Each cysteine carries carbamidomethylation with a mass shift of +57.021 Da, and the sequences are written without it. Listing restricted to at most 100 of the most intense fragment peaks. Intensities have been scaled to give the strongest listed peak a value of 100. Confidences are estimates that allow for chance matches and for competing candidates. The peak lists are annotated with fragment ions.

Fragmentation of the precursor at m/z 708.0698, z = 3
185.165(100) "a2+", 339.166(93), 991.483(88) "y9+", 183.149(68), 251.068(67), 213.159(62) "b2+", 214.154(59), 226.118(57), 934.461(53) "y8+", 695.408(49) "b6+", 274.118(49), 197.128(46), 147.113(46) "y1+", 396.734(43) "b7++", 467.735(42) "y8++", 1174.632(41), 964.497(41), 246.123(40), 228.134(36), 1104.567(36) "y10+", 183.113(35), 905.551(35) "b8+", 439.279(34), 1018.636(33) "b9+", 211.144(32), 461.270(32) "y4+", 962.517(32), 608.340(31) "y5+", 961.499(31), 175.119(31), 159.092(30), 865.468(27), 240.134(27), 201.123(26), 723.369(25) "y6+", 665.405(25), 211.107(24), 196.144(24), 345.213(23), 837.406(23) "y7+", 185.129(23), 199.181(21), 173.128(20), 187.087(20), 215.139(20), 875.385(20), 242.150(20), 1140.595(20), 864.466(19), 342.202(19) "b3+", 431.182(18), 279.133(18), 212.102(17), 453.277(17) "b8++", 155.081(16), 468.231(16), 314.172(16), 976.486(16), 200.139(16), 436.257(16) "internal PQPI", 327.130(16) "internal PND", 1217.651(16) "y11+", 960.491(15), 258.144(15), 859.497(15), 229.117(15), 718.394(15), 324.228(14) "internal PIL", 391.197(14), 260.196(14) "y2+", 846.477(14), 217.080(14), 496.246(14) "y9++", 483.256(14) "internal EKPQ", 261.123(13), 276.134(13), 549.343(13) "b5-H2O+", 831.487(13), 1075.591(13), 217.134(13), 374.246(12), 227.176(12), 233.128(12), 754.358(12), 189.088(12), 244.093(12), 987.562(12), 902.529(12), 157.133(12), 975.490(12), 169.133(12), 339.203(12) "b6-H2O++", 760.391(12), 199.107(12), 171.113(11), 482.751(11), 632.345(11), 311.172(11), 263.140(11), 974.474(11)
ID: LVEKPQPILLGPNDFSNIK (near certain)
Chemical formula: C98H160N24O28
Monoisotopic mass: 2121.1834 Da
Precursor error: +2.0 ppm
Cleavages seen: 14 of 18
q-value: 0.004
Observed mass: 2121.188 Da

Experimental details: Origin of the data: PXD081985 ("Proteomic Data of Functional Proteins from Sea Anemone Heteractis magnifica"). Digestion: trypsin. Fragmentation by HCD; spectra measured on Q Exactive.